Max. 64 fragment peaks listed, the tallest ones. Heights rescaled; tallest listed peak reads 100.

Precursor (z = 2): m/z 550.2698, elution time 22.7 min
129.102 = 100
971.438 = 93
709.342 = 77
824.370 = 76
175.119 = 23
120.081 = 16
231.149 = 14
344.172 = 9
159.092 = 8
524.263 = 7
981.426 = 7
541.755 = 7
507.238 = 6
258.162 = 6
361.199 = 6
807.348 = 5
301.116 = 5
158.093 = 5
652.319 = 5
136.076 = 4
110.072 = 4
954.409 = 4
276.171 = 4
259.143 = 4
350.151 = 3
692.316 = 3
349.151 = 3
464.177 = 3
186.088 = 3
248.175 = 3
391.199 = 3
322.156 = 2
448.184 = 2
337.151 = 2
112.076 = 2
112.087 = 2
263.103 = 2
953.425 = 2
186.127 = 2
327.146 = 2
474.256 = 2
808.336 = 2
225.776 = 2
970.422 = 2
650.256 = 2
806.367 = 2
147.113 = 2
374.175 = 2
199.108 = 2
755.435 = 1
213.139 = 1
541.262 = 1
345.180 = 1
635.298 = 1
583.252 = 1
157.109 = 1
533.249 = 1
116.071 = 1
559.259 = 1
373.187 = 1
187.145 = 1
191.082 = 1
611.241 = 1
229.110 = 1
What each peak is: y_1 +R = 175.12, y_2 +W = 361.20, y_3 +Y = 524.26, y_4 +Q = 652.32, y_5 +G = 709.34, y_6 +D = 824.37, y_7 +F = 971.44, b_2 +KF = 276.17, b_3 +D = 391.20, y_1-H2O = 157.11, y_1-NH3 = 158.09, y_2-NH3 = 344.17, y_3-NH3 = 507.24, y_4-NH3 = 635.30, y_5-NH3 = 692.32, y_6-H2O = 806.37, y_6-NH3 = 807.35, y_7-H2O = 953.43, y_7-NH3 = 954.41, b_2-H2O = 258.16, b_2-NH3 = 259.14, b_3-H2O = 373.19, b_3-NH3 = 374.18, a_2 = 248.18, parent-H2O++ = 541.26, parent-NH3++ = 541.76, internal GQ = 186.09, internal FD = 263.10, internal DGQ = 301.12, internal YW-CO = 322.16, internal GQY = 349.15, internal YW = 350.15, internal FDGQ = 448.18, internal DGQY = 464.18, imm. R-NH3 = 112.09, imm. F = 120.08, imm. Y = 136.08, imm. W = 159.09
Possible identities: {"KFDGQYWR": "99%"}
Formula: C52H70N14O13
Precursor error: +0.3 ppm
Intensity explained: 72%
Backbone bonds with an ion: 7 of 7
Measured neutral mass: 1098.525 Da

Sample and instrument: Cleaved with trypsin. Fragmentation | HCD.